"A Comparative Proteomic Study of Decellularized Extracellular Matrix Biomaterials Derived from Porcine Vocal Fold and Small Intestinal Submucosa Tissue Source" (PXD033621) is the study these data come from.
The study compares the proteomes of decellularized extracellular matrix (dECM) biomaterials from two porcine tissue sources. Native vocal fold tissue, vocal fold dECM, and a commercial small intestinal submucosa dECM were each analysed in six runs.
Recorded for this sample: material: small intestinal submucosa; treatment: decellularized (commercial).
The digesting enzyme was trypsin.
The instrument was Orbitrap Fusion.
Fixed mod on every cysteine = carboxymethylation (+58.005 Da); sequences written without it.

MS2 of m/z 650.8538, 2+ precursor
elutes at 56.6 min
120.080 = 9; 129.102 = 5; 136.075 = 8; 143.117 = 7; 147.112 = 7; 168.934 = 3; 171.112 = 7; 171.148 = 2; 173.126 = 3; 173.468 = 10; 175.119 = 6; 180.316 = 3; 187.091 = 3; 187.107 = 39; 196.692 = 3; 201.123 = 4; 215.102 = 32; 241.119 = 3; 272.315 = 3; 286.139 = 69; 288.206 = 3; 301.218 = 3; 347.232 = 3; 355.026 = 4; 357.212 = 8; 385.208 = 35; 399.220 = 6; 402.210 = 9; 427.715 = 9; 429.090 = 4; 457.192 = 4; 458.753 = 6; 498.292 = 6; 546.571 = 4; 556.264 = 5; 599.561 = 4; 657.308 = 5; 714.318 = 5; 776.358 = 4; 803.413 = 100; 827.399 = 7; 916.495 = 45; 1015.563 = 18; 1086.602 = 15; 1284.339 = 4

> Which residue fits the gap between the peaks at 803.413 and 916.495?
The observed gap, 113.082, agrees with the residue mass of leucine or isoleucine (L/I), 113.084.

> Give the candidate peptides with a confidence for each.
{"DVAVLPETEVTK": "99%"}

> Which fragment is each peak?
y1-H2O = 129.102, int(VA-CO) = 143.117, y1 = 147.112, int(VA) = 171.112, a2 = 187.107, int(VT) = 201.123, b2 = 215.102, b3 = 286.139, y3 = 347.232, a4 = 357.212, b4 = 385.208, y7++ = 402.210, int(PETE) = 457.192, y8++ = 458.753, b5 = 498.292, int(PETEV) = 556.264, int(PETEVT) = 657.308, y7 = 803.413, y8 = 916.495, y9 = 1015.563, y10 = 1086.602

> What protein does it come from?
Microtubule-associated protein (A0A480TI18), residues 508 to 519 (shared; other genes: 7).

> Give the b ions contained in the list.
b2, b3, b4 and b5.

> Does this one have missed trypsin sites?
No.

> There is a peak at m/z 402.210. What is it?
You are looking at y7++ at m/z 402.210, which corresponds to the last 7 residues (PETEVTK), charge 2+.